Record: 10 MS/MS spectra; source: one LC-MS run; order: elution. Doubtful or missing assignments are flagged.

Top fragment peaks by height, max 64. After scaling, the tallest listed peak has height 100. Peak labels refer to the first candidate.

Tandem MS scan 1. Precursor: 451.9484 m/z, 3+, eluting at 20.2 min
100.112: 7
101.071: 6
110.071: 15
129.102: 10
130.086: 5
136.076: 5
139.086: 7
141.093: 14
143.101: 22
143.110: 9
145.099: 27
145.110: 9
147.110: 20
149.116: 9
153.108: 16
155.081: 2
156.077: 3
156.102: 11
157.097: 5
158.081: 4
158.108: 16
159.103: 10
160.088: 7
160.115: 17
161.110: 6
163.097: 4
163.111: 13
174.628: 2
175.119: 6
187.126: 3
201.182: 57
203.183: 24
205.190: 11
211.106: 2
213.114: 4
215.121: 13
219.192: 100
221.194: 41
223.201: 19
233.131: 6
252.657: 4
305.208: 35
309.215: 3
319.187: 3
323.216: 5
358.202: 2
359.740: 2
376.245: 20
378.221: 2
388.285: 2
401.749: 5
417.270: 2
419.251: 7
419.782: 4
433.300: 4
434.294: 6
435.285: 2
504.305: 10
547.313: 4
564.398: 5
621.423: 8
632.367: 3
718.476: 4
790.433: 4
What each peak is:
564.398,y2
621.423,y3
376.245,b1
504.305,b2
632.367,b3
790.433,b5
434.294,y1-17
101.071,imm. Q
305.208,cleaved tag
First choice: (itraq8)-AQQTGIK(itraq8)
Match probability: 60%
Next best: something else (confidence 40%)

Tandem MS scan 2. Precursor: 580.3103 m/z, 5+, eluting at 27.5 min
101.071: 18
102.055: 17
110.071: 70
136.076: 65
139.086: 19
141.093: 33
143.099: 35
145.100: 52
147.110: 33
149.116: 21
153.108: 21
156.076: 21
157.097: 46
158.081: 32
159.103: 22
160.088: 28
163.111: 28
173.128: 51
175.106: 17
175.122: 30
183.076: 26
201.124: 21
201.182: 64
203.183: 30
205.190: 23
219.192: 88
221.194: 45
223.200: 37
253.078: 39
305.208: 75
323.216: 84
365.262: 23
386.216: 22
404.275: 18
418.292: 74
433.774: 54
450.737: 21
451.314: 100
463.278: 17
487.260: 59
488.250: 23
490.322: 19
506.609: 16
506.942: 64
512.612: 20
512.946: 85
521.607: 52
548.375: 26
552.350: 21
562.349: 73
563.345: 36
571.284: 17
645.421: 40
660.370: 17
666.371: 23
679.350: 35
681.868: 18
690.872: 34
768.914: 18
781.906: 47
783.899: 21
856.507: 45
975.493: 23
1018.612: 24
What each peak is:
451.314,y1
548.375,y2
645.421,y3
323.216,y3^2
783.899,y12^2
463.278,b2
679.350,b4
666.371,b7^2
102.055,imm. E
110.071,imm. H
136.076,imm. Y
First choice: (itraq8)-SASEYGK(itraq8)PAGMDDTPHPPK(itraq8)
Match probability: 75%
Next best: something else (confidence 25%)

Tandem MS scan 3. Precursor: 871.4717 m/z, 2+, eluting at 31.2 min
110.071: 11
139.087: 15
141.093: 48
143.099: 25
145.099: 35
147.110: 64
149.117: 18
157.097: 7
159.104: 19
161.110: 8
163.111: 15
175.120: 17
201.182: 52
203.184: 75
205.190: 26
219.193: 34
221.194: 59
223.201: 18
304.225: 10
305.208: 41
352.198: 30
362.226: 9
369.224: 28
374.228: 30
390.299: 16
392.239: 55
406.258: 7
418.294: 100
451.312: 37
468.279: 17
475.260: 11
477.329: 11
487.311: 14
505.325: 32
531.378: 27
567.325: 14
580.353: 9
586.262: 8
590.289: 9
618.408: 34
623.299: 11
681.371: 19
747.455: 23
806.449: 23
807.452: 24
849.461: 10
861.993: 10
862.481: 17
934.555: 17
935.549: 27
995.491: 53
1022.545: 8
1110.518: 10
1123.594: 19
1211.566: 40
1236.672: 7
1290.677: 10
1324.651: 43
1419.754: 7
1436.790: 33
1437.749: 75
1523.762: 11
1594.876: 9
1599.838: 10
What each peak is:
175.120,y1
369.224,y3
567.325,y5
681.371,y6
995.491,y9
1110.518,y10
1211.566,y11
1324.651,y12
418.294,b1
531.378,b2
747.455,b4
352.198,y3-17
390.299,a1
First choice: (itraq8)-LITDGQENPTPPR
Match probability: 99%
Next best: none
Explained intensity: 26%
Bond coverage: 8 of 12

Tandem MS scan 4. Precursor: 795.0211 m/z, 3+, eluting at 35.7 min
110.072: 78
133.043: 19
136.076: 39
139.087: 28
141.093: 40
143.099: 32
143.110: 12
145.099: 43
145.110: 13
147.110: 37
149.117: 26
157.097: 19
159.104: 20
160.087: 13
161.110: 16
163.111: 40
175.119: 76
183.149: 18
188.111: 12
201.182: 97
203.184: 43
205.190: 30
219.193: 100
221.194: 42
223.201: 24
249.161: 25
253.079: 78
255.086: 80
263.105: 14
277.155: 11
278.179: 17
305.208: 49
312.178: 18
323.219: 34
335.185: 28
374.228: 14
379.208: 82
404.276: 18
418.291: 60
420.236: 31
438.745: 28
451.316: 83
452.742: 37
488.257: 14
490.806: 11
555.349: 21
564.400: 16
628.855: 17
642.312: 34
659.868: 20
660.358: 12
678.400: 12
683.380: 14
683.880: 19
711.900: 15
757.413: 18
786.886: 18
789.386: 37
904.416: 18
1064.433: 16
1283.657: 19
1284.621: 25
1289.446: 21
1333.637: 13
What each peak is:
175.119,y1
312.178,y2
642.312,y5
789.386,y6
904.416,y7
1064.433,y8
418.291,b1
555.349,b2
278.179,b2^2
757.413,b4
379.208,b4^2
452.742,b5^2
488.257,b6^2
110.072,imm. H
133.043,imm. C(cam)
305.208,cleaved tag
First choice: (itraq8)-LHSDFANDDC(cam)DFGC(cam)LHR
Match probability: 99%
Next best: none
Explained intensity: 29%
Bond coverage: 11 of 16

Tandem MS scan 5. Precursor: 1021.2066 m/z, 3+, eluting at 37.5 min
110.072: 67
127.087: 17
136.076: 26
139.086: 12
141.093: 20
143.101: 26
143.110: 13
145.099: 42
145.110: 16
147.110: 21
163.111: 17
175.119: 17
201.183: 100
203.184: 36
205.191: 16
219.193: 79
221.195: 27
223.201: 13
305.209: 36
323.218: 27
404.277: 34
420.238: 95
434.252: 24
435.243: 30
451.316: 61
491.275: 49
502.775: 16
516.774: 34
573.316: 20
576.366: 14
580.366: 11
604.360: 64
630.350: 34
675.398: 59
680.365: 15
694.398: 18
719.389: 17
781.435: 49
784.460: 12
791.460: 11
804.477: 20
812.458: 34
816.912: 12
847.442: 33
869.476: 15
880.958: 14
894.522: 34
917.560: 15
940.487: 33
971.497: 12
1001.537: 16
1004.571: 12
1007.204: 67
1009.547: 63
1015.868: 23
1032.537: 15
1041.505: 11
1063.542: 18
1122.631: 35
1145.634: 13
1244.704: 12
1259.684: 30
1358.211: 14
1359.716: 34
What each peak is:
175.119,y1
420.238,b1
491.275,b2
604.360,b3
675.398,b4
812.458,b5
869.476,b6
435.243,b6^2
1032.537,b7
516.774,b7^2
1145.634,b8
573.316,b8^2
1244.704,b9
1359.716,b10
680.365,b10^2
576.366,a3
784.460,a5
110.072,imm. H
136.076,imm. Y
First choice: (itraq8)-DAIAHGYIVDK(itraq8)AGNHIDIMNER selected as M+1
Match probability: 85%
Next best: (itraq8)-DAIAHGYIVDK(itraq8)AGN(deam)HIDIMNER (confidence 10%)
Either deamidation, or the instrument picked a heavier isotope.
Explained intensity: 33%
Bond coverage: 11 of 21

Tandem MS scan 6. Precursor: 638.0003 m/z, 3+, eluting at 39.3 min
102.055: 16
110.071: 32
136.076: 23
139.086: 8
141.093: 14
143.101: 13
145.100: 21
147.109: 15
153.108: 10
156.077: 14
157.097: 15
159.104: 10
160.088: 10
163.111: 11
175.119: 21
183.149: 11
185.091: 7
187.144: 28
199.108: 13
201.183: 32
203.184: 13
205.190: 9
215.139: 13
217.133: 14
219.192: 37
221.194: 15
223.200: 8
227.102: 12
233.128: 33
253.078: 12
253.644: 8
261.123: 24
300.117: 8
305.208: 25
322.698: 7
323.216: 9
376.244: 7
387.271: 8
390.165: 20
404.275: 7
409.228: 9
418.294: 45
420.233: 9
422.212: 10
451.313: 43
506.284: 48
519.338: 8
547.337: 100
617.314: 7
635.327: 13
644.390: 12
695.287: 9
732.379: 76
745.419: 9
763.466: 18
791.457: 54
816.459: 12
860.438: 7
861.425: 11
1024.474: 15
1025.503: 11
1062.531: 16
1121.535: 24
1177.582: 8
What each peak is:
409.228,y3
506.284,y4
253.644,y4^2
635.327,y5
732.379,y6
861.425,y7
1024.474,y8
1121.535,y9
418.294,b1
547.337,b2
644.390,b3
791.457,b4
617.314,y5-18
422.212,y7-18^2
519.338,a2
763.466,a4
199.108,internal EP-28
227.102,internal EP
233.128,internal PY-28
261.123,internal PY
390.165,internal PYE
102.055,imm. E
110.071,imm. H
136.076,imm. Y
First choice: (itraq8)-LEPFPYEPEPHRP
Match probability: 99%
Next best: none
Explained intensity: 53%
Bond coverage: 10 of 12

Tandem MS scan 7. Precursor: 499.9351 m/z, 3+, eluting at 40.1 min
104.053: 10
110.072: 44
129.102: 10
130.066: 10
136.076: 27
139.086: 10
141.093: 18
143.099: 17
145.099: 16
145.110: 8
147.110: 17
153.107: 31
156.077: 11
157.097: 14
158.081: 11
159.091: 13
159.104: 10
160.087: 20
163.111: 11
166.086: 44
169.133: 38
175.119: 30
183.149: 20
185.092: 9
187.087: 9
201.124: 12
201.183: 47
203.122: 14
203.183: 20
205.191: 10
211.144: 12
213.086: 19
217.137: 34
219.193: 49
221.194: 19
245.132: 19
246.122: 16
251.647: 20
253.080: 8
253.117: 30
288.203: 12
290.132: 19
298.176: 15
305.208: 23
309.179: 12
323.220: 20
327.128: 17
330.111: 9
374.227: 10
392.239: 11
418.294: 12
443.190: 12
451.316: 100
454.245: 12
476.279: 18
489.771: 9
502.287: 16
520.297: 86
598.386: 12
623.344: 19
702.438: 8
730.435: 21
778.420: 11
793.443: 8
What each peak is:
451.316,y1
598.386,y2
245.132,b2
454.245,y5-17^2
443.190,b4-18
217.137,a2
104.053,imm. M
First choice: LMESIPDNFK(itraq8)
Match probability: 50%
Next best: something else (confidence 50%)

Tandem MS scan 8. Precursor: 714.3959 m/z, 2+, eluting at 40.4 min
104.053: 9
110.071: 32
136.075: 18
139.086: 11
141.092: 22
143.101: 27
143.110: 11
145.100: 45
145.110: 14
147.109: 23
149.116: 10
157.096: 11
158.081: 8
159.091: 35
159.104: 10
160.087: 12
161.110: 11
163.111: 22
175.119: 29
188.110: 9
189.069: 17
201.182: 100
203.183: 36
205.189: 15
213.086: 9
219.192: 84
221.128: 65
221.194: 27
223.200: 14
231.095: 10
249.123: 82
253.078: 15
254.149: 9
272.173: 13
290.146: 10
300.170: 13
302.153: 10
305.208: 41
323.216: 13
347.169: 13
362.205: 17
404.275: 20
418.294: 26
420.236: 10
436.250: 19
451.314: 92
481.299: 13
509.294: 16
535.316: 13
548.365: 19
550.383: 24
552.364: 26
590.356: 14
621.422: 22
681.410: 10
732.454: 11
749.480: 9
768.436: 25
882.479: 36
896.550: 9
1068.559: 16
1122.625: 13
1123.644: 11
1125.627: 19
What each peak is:
451.314,y1
550.383,y2
621.422,y3
749.480,y4
896.550,y5
189.069,b2
302.153,b3
732.454,y4-17
104.053,imm. M
First choice: MGLTEFQAVK(itraq8)
Match probability: 90%
Next best: none
Explained intensity: 14%
Bond coverage: 7 of 9

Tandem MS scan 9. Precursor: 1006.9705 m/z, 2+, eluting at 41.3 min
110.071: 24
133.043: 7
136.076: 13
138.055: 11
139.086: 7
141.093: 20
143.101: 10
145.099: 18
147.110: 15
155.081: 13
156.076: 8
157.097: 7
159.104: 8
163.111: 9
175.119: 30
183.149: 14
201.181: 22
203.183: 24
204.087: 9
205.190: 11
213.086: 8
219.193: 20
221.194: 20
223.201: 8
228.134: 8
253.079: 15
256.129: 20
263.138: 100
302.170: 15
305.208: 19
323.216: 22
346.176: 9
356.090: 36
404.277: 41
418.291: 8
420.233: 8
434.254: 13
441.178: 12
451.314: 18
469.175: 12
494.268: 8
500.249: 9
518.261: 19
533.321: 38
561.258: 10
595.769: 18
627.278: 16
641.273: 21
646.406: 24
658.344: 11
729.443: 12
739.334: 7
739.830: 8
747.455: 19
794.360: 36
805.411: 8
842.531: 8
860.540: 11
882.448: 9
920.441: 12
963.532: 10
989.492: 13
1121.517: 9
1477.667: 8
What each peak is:
263.138,y2
518.261,y5
434.254,b1
658.344,b3
805.411,b4
920.441,b5
1121.517,b7
561.258,b7^2
641.273,b8^2
346.176,y3-18
500.249,y5-18
1477.667,b10-18
739.334,b10-18^2
739.830,b10-17^2
256.129,internal TPG
110.071,imm. H
133.043,imm. C(cam)
First choice: (itraq8)-ESHFDSNC(cam)ITPGTPF
Match probability: 99%
Next best: none
Explained intensity: 29%
Bond coverage: 8 of 14

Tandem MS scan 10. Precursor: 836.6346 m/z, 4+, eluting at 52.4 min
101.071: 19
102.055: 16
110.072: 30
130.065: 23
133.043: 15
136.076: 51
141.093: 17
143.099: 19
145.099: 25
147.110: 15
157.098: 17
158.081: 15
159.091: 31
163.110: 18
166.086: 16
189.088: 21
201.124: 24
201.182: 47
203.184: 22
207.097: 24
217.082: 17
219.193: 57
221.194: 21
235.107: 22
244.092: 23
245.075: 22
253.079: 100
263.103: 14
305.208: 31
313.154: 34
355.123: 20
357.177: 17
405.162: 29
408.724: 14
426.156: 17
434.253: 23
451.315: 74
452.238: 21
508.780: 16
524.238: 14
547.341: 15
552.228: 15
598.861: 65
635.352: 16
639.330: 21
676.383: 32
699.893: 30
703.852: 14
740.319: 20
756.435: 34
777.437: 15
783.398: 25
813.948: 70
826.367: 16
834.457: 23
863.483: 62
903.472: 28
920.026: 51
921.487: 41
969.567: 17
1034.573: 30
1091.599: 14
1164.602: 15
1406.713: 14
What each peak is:
451.315,y1
783.398,y4
834.457,b5
1164.602,b8
1406.713,b10
101.071,imm. Q
102.055,imm. E
133.043,imm. C(cam)
305.208,cleaved tag
First choice: (itraq8)-TQQTAC(cam)AVLEEMC(cam)QC(cam)ASGDIGC(cam)DK(itraq8) selected as M+3
Match probability: 55%
Next best: (itraq8)-TQQTAC(cam)AVLEEMC(cam)Q(deam)C(cam)ASGDIGC(cam)DK(itraq8) selected as M+2 (confidence 5%); something else (confidence 40%)
Either deamidation, or the instrument picked a heavier isotope.

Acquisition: The biological material was derived from Penaeus vannamei. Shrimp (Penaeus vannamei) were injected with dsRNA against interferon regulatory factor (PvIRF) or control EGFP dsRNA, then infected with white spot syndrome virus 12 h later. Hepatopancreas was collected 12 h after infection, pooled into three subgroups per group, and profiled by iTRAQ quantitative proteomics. The sample: material: hepatopancreas; treatment: white spot syndrome virus infection; time: 12 h post infection. Peptides were generated by digestion with trypsin. Instrument for these spectra: Q Exactive HF.